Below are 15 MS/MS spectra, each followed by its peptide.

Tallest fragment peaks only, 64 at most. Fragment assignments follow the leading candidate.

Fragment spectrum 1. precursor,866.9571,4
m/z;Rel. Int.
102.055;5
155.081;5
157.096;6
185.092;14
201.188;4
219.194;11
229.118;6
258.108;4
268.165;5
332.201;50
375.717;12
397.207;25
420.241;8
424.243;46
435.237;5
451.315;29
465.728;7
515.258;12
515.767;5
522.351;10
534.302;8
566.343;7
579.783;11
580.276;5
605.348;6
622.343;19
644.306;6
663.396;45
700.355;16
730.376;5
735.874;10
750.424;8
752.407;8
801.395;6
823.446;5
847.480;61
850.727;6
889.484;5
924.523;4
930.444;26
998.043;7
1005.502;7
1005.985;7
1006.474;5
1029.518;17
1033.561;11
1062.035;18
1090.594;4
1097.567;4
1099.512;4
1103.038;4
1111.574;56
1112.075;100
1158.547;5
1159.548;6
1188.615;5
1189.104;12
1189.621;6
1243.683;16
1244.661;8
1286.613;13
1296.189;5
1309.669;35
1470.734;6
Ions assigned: 451.315 y1 | 566.343 y2 | 663.396 y3 | 332.201 y3++ | 750.424 y4 | 375.717 y4++ | 847.480 y5 | 424.243 y5++ | 1243.683 y9 | 622.343 y9++ | 998.043 y16++ | 1033.561 y17++ | 420.241 b1 | 730.376 b3 | 801.395 b4 | 930.444 b5 | 1029.518 b6 | 1158.547 b7 | 1286.613 b8 | 1470.734 b10 | 1005.502 b15++ | 1062.035 b16++ | 1111.574 b17++ | 1188.615 b19++ | 1309.669 b21++ | 155.081 int(PG) | 157.096 int(PS-CO) | 185.092 int(PS) | 229.118 int(EV) | 258.108 int(EQ) | 268.165 int(PGI) | 397.207 int(PGIE) | 435.237 int(PSHL) | 534.302 int(PSHLV) | 102.055 imm E | 1112.075 b17++ M+1 | 1159.548 b7 M+1
Top hit: [iTRAQ8plex]-DYFAEVEQLAFAPSHLVPGIEPSPDK[iTRAQ8plex] [0.99]

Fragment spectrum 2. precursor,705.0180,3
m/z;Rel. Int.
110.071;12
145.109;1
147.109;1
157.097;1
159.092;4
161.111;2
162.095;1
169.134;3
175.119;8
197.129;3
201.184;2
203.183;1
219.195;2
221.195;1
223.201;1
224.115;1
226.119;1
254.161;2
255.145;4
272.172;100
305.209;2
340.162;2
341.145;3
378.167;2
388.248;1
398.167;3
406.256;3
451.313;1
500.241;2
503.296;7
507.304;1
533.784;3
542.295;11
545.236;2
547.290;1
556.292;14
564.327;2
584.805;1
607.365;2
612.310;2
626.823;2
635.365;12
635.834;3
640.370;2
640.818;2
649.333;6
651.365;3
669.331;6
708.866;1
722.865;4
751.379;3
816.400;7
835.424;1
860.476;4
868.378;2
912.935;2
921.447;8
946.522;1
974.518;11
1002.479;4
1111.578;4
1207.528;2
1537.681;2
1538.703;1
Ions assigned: 175.119 y1 | 272.172 y2 | 612.310 y6 | 669.331 y7 | 816.400 y8 | 1002.479 y9 | 406.256 b1 | 507.304 b2 | 564.327 b3 | 635.365 b4 | 860.476 b6 | 974.518 b7 | 1111.578 b8 | 556.292 b8++ | 649.333 b9++ | 722.865 b10++ | 751.379 b11++ | 835.424 b13++ | 921.447 b15++ | 254.161 y2-H2O | 255.145 y2-NH3 | 547.290 b8-H2O++ | 640.818 b9-NH3++ | 912.935 b15-NH3++ | 946.522 a7 | 226.119 int(PQ) | 340.162 int(PQN) | 341.145 int(PAGD) | 110.071 imm H | 159.092 imm W
Top hit: [iTRAQ8plex]-TTGAPQNHWFGPAGDPR [0.99]

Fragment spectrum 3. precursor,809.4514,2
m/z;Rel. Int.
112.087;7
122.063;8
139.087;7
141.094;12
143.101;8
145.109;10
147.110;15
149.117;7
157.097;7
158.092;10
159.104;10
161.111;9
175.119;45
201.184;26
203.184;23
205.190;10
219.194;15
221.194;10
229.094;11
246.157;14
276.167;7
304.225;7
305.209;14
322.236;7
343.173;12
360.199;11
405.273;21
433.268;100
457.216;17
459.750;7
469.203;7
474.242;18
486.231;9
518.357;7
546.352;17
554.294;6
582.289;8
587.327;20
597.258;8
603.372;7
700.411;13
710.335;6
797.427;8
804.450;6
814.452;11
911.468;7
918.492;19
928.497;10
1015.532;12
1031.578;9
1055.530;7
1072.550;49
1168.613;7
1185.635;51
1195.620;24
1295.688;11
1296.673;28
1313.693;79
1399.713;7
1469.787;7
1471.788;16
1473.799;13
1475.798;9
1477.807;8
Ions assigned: 175.119 y1 | 246.157 y2 | 360.199 y3 | 474.242 y4 | 587.327 y5 | 700.411 y6 | 814.452 y7 | 928.497 y8 | 1015.532 y9 | 1072.550 y10 | 1185.635 y11 | 433.268 b1 | 546.352 b2 | 603.372 b3 | 804.450 b5 | 918.492 b6 | 1031.578 b7 | 158.092 y1-NH3 | 343.173 y3-NH3 | 457.216 y4-NH3 | 797.427 y7-NH3 | 911.468 y8-NH3 | 1055.530 y10-NH3 | 1168.613 y11-NH3 | 405.273 a1 | 518.357 a2 | 229.094 int(NN) | 112.087 imm R-NH3
Top hit: [iTRAQ8plex]-QLGSNNLLNNAR [0.99]

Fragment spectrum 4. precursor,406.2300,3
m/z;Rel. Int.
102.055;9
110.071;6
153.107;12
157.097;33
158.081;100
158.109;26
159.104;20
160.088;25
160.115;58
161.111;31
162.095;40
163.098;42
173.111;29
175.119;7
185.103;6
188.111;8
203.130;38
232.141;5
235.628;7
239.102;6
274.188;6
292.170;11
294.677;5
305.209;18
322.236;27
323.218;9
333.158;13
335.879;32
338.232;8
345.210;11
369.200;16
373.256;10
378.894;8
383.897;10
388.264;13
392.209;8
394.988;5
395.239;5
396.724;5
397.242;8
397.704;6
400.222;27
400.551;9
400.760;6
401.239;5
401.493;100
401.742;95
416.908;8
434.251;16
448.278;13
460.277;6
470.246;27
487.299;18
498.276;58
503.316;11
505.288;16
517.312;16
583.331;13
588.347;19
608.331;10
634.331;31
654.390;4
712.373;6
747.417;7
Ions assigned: 175.119 y1 | 232.141 y2 | 369.200 y3 | 185.103 y3++ | 470.246 y4 | 235.628 y4++ | 583.331 y5 | 292.170 y5++ | 712.373 y6 | 392.209 y7++ | 434.251 b1 | 505.288 b2 | 634.331 b3 | 747.417 b4 | 400.222 precursor-H2O+++ | 400.551 precursor-NH3+++ | 102.055 imm E | 110.071 imm H
Top hit: [iTRAQ8plex]-EAELTHGR [0.90]

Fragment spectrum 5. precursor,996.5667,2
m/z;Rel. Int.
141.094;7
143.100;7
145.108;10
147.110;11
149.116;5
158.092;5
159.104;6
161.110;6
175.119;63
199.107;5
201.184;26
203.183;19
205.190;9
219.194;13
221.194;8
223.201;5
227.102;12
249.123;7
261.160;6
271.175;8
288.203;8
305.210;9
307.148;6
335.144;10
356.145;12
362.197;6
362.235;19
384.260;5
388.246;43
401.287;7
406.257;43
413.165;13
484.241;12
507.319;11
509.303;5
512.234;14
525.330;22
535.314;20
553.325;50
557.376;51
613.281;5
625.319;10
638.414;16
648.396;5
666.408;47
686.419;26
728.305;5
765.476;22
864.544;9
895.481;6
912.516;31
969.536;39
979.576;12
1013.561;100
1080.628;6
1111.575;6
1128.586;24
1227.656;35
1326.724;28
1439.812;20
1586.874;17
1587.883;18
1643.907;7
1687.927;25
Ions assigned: 175.119 y1 | 288.203 y2 | 401.287 y3 | 557.376 y5 | 686.419 y6 | 912.516 y8 | 1013.561 y9 | 1128.586 y10 | 1227.656 y11 | 1326.724 y12 | 1439.812 y13 | 1586.874 y14 | 406.257 b1 | 553.325 b2 | 666.408 b3 | 765.476 b4 | 864.544 b5 | 979.576 b6 | 1080.628 b7 | 158.092 y1-NH3 | 271.175 y2-NH3 | 384.260 y3-NH3 | 895.481 y8-NH3 | 535.314 b2-H2O | 648.396 b3-H2O | 525.330 a2 | 638.414 a3 | 199.107 int(TP) | 227.102 int(PE) | 261.160 int(FL) | 356.145 int(PEE) | 413.165 int(PEEG) | 512.234 int(PEEGV) | 625.319 int(PEEGVL) | 305.210 whole tag | 1587.883 y14 M+1
Top hit: [iTRAQ8plex]-TFLVVDTPEEGVLIR [0.99]

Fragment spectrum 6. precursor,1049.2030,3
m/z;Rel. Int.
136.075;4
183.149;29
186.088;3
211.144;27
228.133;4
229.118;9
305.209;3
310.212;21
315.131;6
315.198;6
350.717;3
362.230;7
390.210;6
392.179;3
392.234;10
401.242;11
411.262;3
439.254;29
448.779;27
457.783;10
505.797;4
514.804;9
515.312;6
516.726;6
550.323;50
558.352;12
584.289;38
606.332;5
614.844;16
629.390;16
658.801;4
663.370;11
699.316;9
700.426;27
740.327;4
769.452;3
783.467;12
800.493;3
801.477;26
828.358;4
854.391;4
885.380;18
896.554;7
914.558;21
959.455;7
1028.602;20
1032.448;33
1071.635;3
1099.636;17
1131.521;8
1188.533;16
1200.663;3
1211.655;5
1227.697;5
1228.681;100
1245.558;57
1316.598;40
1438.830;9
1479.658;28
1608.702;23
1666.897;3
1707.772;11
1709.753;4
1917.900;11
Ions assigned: 390.210 y3 | 584.289 y5 | 699.316 y6 | 828.358 y7 | 885.380 y8 | 1032.448 y9 | 516.726 y9++ | 1131.521 y10 | 1188.533 y11 | 1245.558 y12 | 1316.598 y13 | 658.801 y13++ | 1479.658 y14 | 740.327 y14++ | 1608.702 y15 | 1707.772 y16 | 854.391 y16++ | 1917.900 y18 | 959.455 y18++ | 362.230 b1 | 558.352 b3 | 629.390 b4 | 700.426 b5 | 801.477 b6 | 914.558 b7 | 1028.602 b8 | 1099.636 b9 | 1228.681 b10 | 1438.830 b12 | 783.467 b6-H2O | 896.554 b7-H2O | 1211.655 b10-NH3 | 183.149 int(PI-CO) | 186.088 int(NA) | 211.144 int(PI) | 228.133 int(IN) | 229.118 int(VE) | 310.212 int(PIV) | 315.131 int(NAE) | 392.179 int(VEY) | 439.254 int(EPIV) | 136.075 imm Y
Top hit: [iTRAQ8plex]-GPVAATINAEPIVEYAGGVFGEDGHSQR [0.99]

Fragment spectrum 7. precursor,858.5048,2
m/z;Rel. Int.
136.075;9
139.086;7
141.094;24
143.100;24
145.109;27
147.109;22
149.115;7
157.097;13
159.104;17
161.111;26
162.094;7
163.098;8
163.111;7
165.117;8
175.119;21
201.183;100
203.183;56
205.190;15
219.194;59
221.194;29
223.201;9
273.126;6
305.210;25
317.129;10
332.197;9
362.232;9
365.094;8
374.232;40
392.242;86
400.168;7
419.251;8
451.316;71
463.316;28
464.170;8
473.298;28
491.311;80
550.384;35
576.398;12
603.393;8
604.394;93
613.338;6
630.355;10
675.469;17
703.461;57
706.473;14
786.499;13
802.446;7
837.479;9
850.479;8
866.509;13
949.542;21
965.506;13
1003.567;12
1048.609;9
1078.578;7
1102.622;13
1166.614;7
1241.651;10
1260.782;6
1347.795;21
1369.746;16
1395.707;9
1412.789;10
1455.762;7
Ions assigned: 451.316 y1 | 550.384 y2 | 706.473 y4 | 866.509 y5 | 392.242 b1 | 491.311 b2 | 604.394 b3 | 703.461 b4 | 1166.614 b8 | 949.542 y6-CH4SO | 1048.609 y7-CH4SO | 473.298 b2-H2O | 786.499 b5-CH4SO | 1102.622 b8-CH4SO | 463.316 a2 | 576.398 a3 | 675.469 a4 | 317.129 int(C[Carbamidomethyl]GV) | 365.094 int(M[Oxidation]C[Carbamidomethyl]G) | 305.210 whole tag
Top hit: [iTRAQ8plex]-SVLVM[Oxidation]C[Carbamidomethyl]GVVK[iTRAQ8plex] [0.99]

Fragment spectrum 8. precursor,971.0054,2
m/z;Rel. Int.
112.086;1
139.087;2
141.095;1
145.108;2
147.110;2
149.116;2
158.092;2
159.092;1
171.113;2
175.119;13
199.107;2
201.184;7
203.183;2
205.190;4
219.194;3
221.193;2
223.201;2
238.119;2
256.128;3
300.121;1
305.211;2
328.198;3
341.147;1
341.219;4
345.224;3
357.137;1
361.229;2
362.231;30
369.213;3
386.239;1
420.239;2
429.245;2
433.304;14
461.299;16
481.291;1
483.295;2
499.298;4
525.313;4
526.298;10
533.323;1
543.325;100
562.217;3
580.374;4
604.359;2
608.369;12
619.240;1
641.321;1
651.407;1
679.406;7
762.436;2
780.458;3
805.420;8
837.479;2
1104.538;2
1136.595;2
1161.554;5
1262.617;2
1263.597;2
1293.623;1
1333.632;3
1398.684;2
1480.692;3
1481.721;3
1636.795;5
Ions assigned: 175.119 y1 | 345.224 y3 | 543.325 y5 | 805.420 y7 | 1104.538 y10 | 1161.554 y11 | 1262.617 y12 | 1333.632 y13 | 1480.692 y14 | 362.231 b1 | 461.299 b2 | 608.369 b3 | 679.406 b4 | 780.458 b5 | 837.479 b6 | 1136.595 b9 | 1398.684 b11 | 158.092 y1-NH3 | 328.198 y3-NH3 | 429.245 y4-NH3 | 525.313 y5-H2O | 526.298 y5-NH3 | 641.321 y6-NH3 | 762.436 b5-H2O | 433.304 a2 | 580.374 a3 | 171.113 int(GL) | 199.107 int(PT) | 238.119 int(TGP-H2O) | 256.128 int(TGP) | 300.121 int(PSD) | 369.213 int(PTGL) | 562.217 int(PSDFD) | 112.086 imm R-NH3 | 305.211 whole tag
Top hit: [iTRAQ8plex]-GVFATGPSDFDPTGLR [0.99]

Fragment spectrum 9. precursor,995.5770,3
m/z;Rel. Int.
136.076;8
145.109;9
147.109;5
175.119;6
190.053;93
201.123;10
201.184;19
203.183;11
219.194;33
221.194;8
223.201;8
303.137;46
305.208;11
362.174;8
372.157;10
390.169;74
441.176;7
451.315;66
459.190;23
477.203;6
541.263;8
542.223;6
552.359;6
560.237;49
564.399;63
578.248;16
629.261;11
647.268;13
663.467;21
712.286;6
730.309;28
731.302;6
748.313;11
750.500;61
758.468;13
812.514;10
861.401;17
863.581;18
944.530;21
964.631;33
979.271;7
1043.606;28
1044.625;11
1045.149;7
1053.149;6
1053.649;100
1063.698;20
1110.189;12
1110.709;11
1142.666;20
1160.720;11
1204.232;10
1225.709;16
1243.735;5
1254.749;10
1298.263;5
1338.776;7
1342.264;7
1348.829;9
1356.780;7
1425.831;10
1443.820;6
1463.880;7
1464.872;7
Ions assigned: 451.315 y1 | 564.399 y2 | 663.467 y3 | 750.500 y4 | 863.581 y5 | 964.631 y6 | 1063.698 y7 | 1348.829 y10 | 1053.649 y14++ | 1110.189 y15++ | 1160.720 y16++ | 1204.232 y17++ | 1254.749 y18++ | 1298.263 y19++ | 190.053 b1 | 303.137 b2 | 390.169 b3 | 477.203 b4 | 578.248 b5 | 1045.149 y14-NH3++ | 372.157 b3-H2O | 459.190 b4-H2O | 560.237 b5-H2O | 647.268 b6-H2O | 748.313 b7-H2O | 861.401 b8-H2O | 362.174 a3 | 201.123 int(LS) | 758.468 int(PK[iTRAQ8plex]LD) | 944.530 int(PK[iTRAQ8plex]LDGE)
Top hit: [Acetyl]-M[Oxidation]LSSTSTIPK[iTRAQ8plex]LDGEVVTLSVIK[iTRAQ8plex] [0.99]

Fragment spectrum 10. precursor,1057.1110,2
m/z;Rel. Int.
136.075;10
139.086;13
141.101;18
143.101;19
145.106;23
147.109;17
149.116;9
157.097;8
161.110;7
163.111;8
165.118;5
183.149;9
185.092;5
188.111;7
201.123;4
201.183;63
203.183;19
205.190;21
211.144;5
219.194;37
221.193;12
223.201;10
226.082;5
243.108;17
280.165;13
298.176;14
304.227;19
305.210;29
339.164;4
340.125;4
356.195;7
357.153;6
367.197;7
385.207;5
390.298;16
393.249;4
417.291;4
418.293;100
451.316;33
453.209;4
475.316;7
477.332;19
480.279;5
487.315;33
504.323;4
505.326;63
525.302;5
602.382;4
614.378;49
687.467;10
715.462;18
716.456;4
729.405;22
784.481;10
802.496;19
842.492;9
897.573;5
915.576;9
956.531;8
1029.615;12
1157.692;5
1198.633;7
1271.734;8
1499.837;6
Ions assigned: 451.316 y1 | 614.378 y2 | 729.405 y3 | 842.492 y4 | 956.531 y5 | 1198.633 y7 | 418.293 b1 | 505.326 b2 | 602.382 b3 | 715.462 b4 | 802.496 b5 | 915.576 b6 | 1029.615 b7 | 1157.692 b8 | 1271.734 b9 | 1499.837 b11 | 487.315 b2-H2O | 784.481 b5-H2O | 897.573 b6-H2O | 390.298 a1 | 477.332 a2 | 687.467 a4 | 157.097 int(SP-CO) | 183.149 int(PI-CO) | 185.092 int(SP) | 201.123 int(IS) | 211.144 int(PI) | 243.108 int(NQ) | 280.165 int(SPI-H2O) | 298.176 int(SPI) | 357.153 int(NQN) | 385.207 int(SPIS) | 525.302 int(PISLN) | 136.075 imm Y | 305.210 whole tag
Top hit: [iTRAQ8plex]-LSPISLNQNIDYK[iTRAQ8plex] [0.99]

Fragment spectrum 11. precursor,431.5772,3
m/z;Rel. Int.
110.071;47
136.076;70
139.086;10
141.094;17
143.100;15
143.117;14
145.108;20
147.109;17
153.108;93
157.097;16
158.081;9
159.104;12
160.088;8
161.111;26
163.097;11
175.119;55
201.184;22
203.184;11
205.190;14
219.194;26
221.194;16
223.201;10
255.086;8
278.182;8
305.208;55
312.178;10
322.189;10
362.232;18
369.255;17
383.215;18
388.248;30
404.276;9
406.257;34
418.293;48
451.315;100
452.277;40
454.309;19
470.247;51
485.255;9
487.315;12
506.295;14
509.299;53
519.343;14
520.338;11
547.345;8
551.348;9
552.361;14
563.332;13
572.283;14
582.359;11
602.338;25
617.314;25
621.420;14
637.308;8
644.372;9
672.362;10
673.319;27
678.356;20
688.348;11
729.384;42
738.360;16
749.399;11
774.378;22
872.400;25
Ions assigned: 175.119 y1 | 322.189 y2 | 485.255 y3 | 572.283 y4 | 673.319 y5 | 774.378 y6 | 406.257 b1 | 519.343 b2 | 136.076 imm Y
Top hit: [iTRAQ8plex]-TITTSYFR [0.99]

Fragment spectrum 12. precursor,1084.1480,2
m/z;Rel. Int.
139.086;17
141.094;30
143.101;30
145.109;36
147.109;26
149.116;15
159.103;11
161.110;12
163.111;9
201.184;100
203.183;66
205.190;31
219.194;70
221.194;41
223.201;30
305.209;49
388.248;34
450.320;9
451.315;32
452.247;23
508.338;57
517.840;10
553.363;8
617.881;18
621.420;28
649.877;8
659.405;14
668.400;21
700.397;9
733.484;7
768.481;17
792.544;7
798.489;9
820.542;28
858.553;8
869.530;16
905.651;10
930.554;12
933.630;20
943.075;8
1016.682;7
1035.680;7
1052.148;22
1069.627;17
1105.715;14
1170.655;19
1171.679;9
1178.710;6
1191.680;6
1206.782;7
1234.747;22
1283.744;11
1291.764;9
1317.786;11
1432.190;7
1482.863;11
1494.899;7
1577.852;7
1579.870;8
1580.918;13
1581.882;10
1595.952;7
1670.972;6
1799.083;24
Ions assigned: 451.315 y1 | 508.338 y2 | 621.420 y3 | 768.481 y4 | 869.530 y5 | 1069.627 y7 | 1170.655 y8 | 1283.744 y9 | 452.247 b1 | 649.877 b6++ | 700.397 b7++ | 820.542 b2-CH4SO | 933.630 b3-CH4SO | 1105.715 b5-CH4SO | 1234.747 b6-CH4SO | 1482.863 b8-CH4SO | 1595.952 b9-CH4SO | 1052.148 precursor-CH4SO++ | 305.209 whole tag
Top hit: [iTRAQ8plex]-M[Oxidation]K[iTRAQ8plex]LTAETFLGK[iTRAQ8plex] [0.99]

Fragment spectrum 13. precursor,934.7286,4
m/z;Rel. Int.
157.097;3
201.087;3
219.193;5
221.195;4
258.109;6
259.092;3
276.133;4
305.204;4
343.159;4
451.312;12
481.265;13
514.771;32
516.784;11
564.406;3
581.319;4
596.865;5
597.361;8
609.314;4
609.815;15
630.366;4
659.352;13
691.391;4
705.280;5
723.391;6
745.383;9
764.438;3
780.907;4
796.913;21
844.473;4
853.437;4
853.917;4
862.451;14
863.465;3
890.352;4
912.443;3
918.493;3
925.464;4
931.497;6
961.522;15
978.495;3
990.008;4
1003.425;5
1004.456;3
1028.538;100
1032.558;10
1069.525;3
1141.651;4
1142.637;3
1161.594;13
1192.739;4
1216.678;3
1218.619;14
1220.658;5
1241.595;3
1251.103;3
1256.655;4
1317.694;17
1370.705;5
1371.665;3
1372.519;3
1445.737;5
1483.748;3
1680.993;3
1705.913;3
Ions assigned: 630.366 y5 | 745.383 y6 | 931.497 y8 | 1028.538 y9 | 514.771 y9++ | 1256.655 y11 | 1370.705 y12 | 1483.748 y13 | 691.391 b4 | 862.451 b6 | 961.522 b7 | 1032.558 b8 | 1161.594 b9 | 1218.619 b10 | 1317.694 b11 | 1445.737 b12 | 1705.913 b14 | 978.495 y18-H2O++ | 1251.103 y23-NH3++ | 157.097 int(GV) | 201.087 int(AE) | 258.109 int(AEG) | 276.133 int(QF) | 343.159 int(IND)
Top hit: [iTRAQ8plex]-ATVDGNVAEGVQFIGQSAGM[Oxidation]INDIPSVDDLVQR [0.99]

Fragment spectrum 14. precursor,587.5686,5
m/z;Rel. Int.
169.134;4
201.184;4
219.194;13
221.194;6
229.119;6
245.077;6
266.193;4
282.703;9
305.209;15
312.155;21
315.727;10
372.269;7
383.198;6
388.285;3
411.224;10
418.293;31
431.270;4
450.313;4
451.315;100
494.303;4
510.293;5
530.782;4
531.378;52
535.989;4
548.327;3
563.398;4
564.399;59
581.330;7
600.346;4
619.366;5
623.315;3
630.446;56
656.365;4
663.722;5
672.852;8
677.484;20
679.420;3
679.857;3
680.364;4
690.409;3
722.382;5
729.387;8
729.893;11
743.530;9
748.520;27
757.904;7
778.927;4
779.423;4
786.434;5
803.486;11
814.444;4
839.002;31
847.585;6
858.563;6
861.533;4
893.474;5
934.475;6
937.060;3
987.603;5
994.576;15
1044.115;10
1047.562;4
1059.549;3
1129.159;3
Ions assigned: 451.315 y1 | 564.399 y2 | 282.703 y2++ | 677.484 y3 | 748.520 y4 | 847.585 y5 | 418.293 b1 | 531.378 b2 | 630.446 b3 | 743.530 b4 | 858.563 b5 | 987.603 b6 | 803.486 b9++ | 839.002 b10++ | 937.060 b12++ | 994.576 b13++ | 1044.115 b14++ | 1129.159 b16++ | 229.119 int(ID) | 245.077 int(DE) | 312.155 int(PVD) | 411.224 int(PVDV) | 510.293 int(PVDVV) | 581.330 int(PVDVVA) | 619.366 int(ADK[iTRAQ8plex]) | 690.409 int(ADK[iTRAQ8plex]A) | 305.209 whole tag
Top hit: [iTRAQ8plex]-ILVIDEADK[iTRAQ8plex]APVDVVALLK[iTRAQ8plex] [0.99]

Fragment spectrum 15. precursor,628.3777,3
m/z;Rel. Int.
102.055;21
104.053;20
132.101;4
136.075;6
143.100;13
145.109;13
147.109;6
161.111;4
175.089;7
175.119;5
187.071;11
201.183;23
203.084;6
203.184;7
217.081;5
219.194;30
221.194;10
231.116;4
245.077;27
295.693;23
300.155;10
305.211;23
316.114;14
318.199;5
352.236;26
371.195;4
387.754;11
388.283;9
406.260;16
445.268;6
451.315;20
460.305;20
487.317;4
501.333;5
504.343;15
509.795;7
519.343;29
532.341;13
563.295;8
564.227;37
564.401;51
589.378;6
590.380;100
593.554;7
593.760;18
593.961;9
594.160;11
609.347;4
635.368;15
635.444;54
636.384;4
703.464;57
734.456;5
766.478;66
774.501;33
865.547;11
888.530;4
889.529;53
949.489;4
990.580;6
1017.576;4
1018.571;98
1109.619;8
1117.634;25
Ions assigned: 132.101 y1 | 564.401 y2 | 635.444 y3 | 766.478 y4 | 865.547 y5 | 1109.619 y7 | 406.260 b1 | 519.343 b2 | 590.380 b3 | 703.464 b4 | 774.501 b5 | 889.529 b6 | 1018.571 b7 | 1117.634 b8 | 501.333 b2-H2O | 990.580 a7 | 175.089 int(MA-CO) | 187.071 int(AD) | 203.084 int(MA) | 217.081 int(DE-CO) | 231.116 int(VM) | 245.077 int(DE) | 300.155 int(IAD) | 316.114 int(ADE) | 504.343 int(AK[iTRAQ8plex]) | 734.456 int(VMAK[iTRAQ8plex]) | 102.055 imm E | 104.053 imm M | 305.211 whole tag
Top hit: [iTRAQ8plex]-TIAIADEVMAK[iTRAQ8plex]L [0.99]

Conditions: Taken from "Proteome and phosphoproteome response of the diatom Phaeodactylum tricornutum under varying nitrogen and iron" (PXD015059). Taxonomy: Phaeodactylum tricornutum. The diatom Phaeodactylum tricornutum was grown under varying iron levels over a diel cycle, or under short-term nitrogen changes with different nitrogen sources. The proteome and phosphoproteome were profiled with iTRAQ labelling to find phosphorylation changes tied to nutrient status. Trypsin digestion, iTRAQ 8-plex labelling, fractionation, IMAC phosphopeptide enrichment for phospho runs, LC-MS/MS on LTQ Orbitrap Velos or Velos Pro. Digestion enzyme: trypsin. The instrument used was LTQ Orbitrap Velos.